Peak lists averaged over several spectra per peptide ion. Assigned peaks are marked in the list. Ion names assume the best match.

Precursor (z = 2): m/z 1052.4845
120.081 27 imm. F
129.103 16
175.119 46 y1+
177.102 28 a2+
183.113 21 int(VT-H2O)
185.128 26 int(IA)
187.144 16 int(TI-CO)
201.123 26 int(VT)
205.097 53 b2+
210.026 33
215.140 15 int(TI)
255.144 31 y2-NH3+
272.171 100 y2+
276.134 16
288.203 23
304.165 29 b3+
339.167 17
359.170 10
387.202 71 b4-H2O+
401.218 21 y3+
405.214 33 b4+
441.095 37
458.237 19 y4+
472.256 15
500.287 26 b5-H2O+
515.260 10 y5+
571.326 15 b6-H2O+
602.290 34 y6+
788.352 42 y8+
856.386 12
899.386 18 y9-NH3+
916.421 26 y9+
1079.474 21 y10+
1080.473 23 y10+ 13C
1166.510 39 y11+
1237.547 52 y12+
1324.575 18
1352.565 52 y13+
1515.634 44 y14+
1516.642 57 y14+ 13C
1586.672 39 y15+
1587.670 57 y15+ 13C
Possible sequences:
1. GFVTIAYDASYQGESGGEPR - 99%
Chemical formula: C92H134N24O33 | Theoretical neutral mass: 2102.9545 Da | Share of listed intensity explained: 85% | Bonds covered: 17 of 19 | Source protein: Uncharacterized protein YcjY (ycjY, P76049) | Order not fixed by the main ion series: G1-F2, G13-E14

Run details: The sample material stems from Escherichia coli. Fragment ions were generated by HCD.